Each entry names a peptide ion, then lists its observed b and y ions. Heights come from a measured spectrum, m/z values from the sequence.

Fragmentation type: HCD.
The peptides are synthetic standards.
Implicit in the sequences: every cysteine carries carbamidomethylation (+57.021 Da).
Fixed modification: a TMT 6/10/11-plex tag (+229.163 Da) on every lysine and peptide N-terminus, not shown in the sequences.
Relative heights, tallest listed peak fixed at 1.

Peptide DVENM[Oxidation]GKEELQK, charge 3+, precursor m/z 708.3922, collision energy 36
345.20 1.00 = b1
376.28 0.60 = y1
444.27 0.40 = b2
504.33 0.40 = y2
573.31 0.60 = b3
617.42 0.60 = y3
645.40 0.80 = y7^2+
746.46 0.60 = y4
753.88 0.20 = b9^2+
874.45 0.20 = b11^2+
875.50 0.40 = y5
1747.89 0.20 = b11

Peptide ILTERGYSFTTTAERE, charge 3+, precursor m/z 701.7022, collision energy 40
148.06 0.28 = y1
304.16 1.00 = y2
343.25 1.00 = b1
421.77 0.35 = b5^2+
433.20 0.17 = y3
450.28 0.08 = b6^2+
456.34 0.76 = b2
504.24 0.31 = y4
531.81 0.13 = b7^2+
557.39 0.53 = b3
575.33 0.47 = b8^2+
605.29 0.40 = y5
648.86 0.40 = b9^2+
686.43 0.51 = b4
699.38 0.37 = b10^2+
706.34 0.52 = y6
709.34 0.26 = y12^2+
749.91 0.26 = b11^2+
800.43 0.33 = b12^2+
807.38 0.68 = y7
824.38 0.09 = y14^2+
835.95 0.14 = b13^2+
880.93 0.14 = y15^2+
900.47 0.21 = b14^2+
954.45 0.34 = y8
1041.48 0.39 = y9
1204.55 0.10 = y10
1261.57 0.25 = y11

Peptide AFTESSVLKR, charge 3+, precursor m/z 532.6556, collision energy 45
175.12 1.00 = y1
266.69 0.04 = y2^2+
301.21 0.64 = b1
323.23 0.04 = y3^2+
372.77 0.04 = y4^2+
416.28 0.03 = y5^2+
448.28 0.51 = b2
459.80 0.22 = y6^2+
524.32 0.05 = y7^2+
532.38 0.04 = y2
549.32 0.42 = b3
574.85 0.10 = y8^2+
645.46 0.06 = y3
648.38 0.14 = y9^2+
678.37 0.42 = b4
711.42 0.10 = b9^2+
765.40 0.29 = b5
831.56 0.06 = y5
852.43 0.32 = b6
918.59 0.14 = y6
951.50 0.10 = b7
1047.64 0.11 = y7
1064.58 0.05 = b8
1148.68 0.10 = y8
1295.75 0.03 = y9

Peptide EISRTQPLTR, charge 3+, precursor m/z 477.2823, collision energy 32
175.12 0.63 = y1
243.66 0.11 = y4^2+
276.17 0.04 = y2
358.22 0.18 = b4^2+
359.21 0.17 = b1
389.25 0.06 = y3
408.74 0.07 = b5^2+
472.30 0.30 = b2
472.77 0.79 = b6^2+
479.78 0.11 = y8^2+
486.30 1.00 = y4
521.30 0.08 = b7^2+
536.32 0.30 = y9^2+
559.33 0.17 = b3
577.84 0.49 = b8^2+
614.36 0.39 = y5
628.36 0.61 = b9^2+
715.41 0.31 = y6
816.48 0.03 = b5

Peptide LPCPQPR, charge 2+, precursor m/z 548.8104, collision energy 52
175.12 0.21 = y1
272.17 0.30 = y2
343.25 1.00 = b1
400.23 0.02 = y3
440.31 0.07 = b2
497.28 0.22 = y4
600.34 0.22 = b3
657.31 0.03 = y5
754.37 0.11 = y6

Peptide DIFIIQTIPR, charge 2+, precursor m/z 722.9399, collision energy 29
175.12 0.15 = y1
272.17 0.57 = y2
345.20 1.00 = b1
385.26 0.12 = y3
458.28 0.58 = b2
486.30 0.12 = y4
605.35 0.43 = b3
614.36 0.20 = y5
718.43 0.55 = b4
727.45 0.35 = y6
831.52 0.33 = b5
840.53 0.22 = y7
959.58 0.16 = b6
987.60 0.39 = y8
1060.62 0.17 = b7
1100.68 0.35 = y9
1173.71 0.12 = b8

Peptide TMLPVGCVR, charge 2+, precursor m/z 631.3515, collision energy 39
175.12 0.78 = y1
274.19 0.13 = y2
331.22 0.58 = b1
462.26 0.84 = b2
491.24 0.11 = y4
575.34 1.00 = b3
590.31 0.05 = y5
672.40 0.07 = b4
687.36 0.45 = y6
771.46 0.10 = b5
800.44 0.13 = y7
828.49 0.12 = b6
931.49 0.17 = y8
988.52 0.07 = b7

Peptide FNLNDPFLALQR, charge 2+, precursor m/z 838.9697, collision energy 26
175.12 0.08 = y1
303.18 0.02 = y2
377.24 0.09 = b1
416.26 0.02 = y3
487.30 0.03 = y4
491.28 0.05 = b2
600.38 0.01 = y5
604.37 0.05 = b3
718.41 0.04 = b4
833.44 1.00 = b5
844.50 0.99 = y7
959.53 0.02 = y8
1073.57 0.04 = y9
1077.56 0.03 = b7
1186.66 0.02 = y10
1190.64 0.03 = b8
1261.68 0.03 = b9
1300.70 0.05 = y11
1374.76 0.02 = b10
1502.82 0.03 = b11

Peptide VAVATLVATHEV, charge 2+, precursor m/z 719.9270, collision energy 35
247.13 0.02 = y2
329.24 0.28 = b1
384.19 0.76 = y3
400.28 0.28 = b2
485.24 0.22 = y4
499.34 0.37 = b3
556.27 0.16 = y5
570.38 0.39 = b4
596.87 0.21 = b10^2+
655.34 0.05 = y6
661.39 0.49 = b11^2+
671.43 0.86 = b5
784.51 1.00 = b6
869.47 0.02 = y8
883.58 0.71 = b7
940.51 0.02 = y9
954.62 0.55 = b8
1039.58 0.01 = y10
1055.67 0.45 = b9
1110.62 0.03 = y11

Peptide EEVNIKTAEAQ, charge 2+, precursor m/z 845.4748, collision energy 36
147.08 0.06 = y1
218.11 0.04 = y2
359.21 0.27 = b1
488.26 0.46 = b2
586.36 0.38 = b6^2+
587.32 0.27 = b3
636.88 0.36 = b7^2+
672.40 0.42 = b8^2+
701.37 0.66 = b4
736.92 1.00 = b9^2+
772.44 0.36 = b10^2+
814.45 0.38 = b5
876.50 0.28 = y6
989.58 0.14 = y7
1103.63 0.15 = y8
1171.71 0.08 = b6
1202.69 0.12 = y9
1272.76 0.04 = b7
1331.74 0.09 = y10
1343.79 0.03 = b8
1472.84 0.03 = b9

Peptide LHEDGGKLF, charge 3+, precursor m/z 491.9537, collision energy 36
166.09 0.14 = y1
240.66 0.54 = b2^2+
279.17 0.05 = y2
305.18 0.28 = b3^2+
343.25 0.78 = b1
362.70 0.52 = b4^2+
391.21 0.31 = b5^2+
419.72 0.36 = b6^2+
480.31 1.00 = b2
598.35 0.26 = b7^2+
609.36 0.07 = b3
636.43 0.14 = y3
693.45 0.16 = y4
724.38 0.12 = b4
750.47 0.40 = y5
838.43 0.06 = b6
865.50 0.31 = y6
994.54 0.06 = y7

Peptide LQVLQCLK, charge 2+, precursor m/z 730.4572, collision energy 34
343.25 0.94 = b1
376.28 0.83 = y1
471.31 1.00 = b2
489.36 0.33 = y2
570.38 0.81 = b3
649.39 0.62 = y3
683.47 0.67 = b4
777.45 0.61 = y4
811.52 0.37 = b5
890.53 0.74 = y5
971.55 0.18 = b6
989.60 0.38 = y6
1084.64 0.14 = b7
1117.66 0.40 = y7

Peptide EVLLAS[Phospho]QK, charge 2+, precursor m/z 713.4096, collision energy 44
359.21 1.00 = b1
376.28 0.25 = y1
458.28 0.68 = b2
504.33 0.09 = y2
571.37 0.53 = b3
684.45 0.19 = b4
755.49 0.05 = b5

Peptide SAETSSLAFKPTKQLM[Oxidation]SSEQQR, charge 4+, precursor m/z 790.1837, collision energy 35
175.12 0.57 = y1
317.20 0.29 = b1
431.24 0.29 = y3
517.28 0.29 = b3
618.33 0.14 = b4
647.31 0.14 = y5
679.40 0.14 = b13^3+
722.09 0.29 = b14^3+
734.34 0.29 = y6
740.92 1.00 = b10^2+
759.79 0.29 = b15^3+
792.39 0.43 = b6
839.44 0.29 = y12^2+
905.48 0.29 = b7
976.51 0.43 = b8
1123.58 0.14 = b9